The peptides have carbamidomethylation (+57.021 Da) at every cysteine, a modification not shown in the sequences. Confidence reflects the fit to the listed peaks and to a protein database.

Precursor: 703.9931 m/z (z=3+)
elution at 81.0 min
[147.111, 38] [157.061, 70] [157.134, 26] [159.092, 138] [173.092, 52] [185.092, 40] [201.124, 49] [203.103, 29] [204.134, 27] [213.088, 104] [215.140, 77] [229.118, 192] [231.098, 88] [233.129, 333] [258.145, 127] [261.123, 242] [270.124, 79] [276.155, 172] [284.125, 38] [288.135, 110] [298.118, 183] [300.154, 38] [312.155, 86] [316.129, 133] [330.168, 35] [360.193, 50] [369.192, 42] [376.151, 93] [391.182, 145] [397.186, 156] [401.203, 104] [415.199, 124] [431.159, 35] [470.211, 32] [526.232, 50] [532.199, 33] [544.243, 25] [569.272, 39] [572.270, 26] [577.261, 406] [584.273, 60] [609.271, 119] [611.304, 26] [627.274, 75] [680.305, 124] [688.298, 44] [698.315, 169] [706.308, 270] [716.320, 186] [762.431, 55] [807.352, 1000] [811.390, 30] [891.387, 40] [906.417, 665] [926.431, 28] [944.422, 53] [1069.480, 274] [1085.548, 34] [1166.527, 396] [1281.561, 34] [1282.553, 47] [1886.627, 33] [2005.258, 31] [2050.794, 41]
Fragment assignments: 147.111 [y(1) +K], 276.155 [y(2) +E], 391.182 [y(3) +D], 577.261 [y(4) +W], 706.308 [y(5) +E], 807.352 [y(6) +T], 906.417 [y(7) +V], 1069.480 [y(8) +Y], 1166.527 [y(9) +P], 1281.561 [y(10) +D], 316.129 [b(2) +EW], 415.199 [b(3) +V], 544.243 [b(4) +E], 716.320 [b(6) +TA], 944.422 [b(8) +ID], 258.145 [y(2)-H2O], 688.298 [y(5)-H2O], 298.118 [b(2)-H2O], 397.186 [b(3)-H2O], 526.232 [b(4)-H2O], 627.274 [b(5)-H2O], 811.390 [b(7)-H2O], 926.431 [b(8)-H2O], 288.135 [a(2)], 698.315 [precursor-NH3^3], 173.092 [TA internal], 185.092 [DP-CO internal], 201.124 [VT internal], 203.103 [ET-CO internal], 213.088 [DP internal], 229.118 [VE internal], 231.098 [ET internal], 233.129 [PY-CO internal], 261.123 [PY internal], 300.154 [AID internal], 312.155 [VET-H2O internal], 330.168 [VET internal], 360.193 [PYV internal], 376.151 [DPY internal], 401.203 [VETA internal], 532.199 [TEWD internal], 159.092 [W immonium], 1282.553 [y(10)+i]
Suggested sequence: EWVETAIDPYVTEWDEK [0.99]
Molecular formula: C97H136N20O33; Calculated mass: 2108.9579 Da; Error: -0.2 ppm; Share of listed intensity explained: 86%; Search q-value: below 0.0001; Taxon: Sordaria macrospora; Measured neutral mass: 2108.957 Da

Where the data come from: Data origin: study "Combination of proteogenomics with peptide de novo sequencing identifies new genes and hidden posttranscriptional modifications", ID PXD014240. The specimen is from Sordaria macrospora. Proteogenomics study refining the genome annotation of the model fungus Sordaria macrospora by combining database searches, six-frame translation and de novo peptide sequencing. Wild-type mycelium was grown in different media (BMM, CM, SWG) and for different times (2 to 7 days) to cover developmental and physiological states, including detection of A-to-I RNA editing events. Recorded for this sample: strain: R19027 (wild type); genotype: wild type; genome: PRJNA391581; material: mycelium; time: 7 days; medium: BMM liquid medium; method: trypsin digestion, pH 8. The protease here was trypsin.